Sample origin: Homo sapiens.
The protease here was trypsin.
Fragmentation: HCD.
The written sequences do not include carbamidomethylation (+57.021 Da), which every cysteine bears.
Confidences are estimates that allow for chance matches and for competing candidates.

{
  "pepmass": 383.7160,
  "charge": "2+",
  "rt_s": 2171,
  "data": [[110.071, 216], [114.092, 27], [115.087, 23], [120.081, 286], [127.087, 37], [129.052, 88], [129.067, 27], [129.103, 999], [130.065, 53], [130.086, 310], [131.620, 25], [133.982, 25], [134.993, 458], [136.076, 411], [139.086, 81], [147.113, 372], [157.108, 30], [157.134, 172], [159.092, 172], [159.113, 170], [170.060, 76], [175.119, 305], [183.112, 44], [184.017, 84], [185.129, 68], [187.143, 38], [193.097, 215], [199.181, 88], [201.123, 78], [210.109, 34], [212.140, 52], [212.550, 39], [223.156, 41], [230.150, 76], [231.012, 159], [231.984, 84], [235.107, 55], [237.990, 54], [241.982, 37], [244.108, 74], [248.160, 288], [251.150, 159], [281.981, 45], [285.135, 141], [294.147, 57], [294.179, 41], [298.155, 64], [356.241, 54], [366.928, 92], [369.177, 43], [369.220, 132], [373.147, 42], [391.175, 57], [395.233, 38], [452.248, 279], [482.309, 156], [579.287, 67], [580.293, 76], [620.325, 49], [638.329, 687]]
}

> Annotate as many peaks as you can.
147.113 [y1], 248.160 [y2], 395.233 [y3], 452.248 [y4], 638.329 [y5], 620.325 [b5], 129.103 [y1-H2O], 130.086 [y1-NH3], 230.150 [y2-H2O], 298.155 [b2-NH3], 391.175 [int WGF], 120.081 [F immonium], 159.092 [W immonium]

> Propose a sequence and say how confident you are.
KWGFTK
Confidence: 0.98
Also possible: -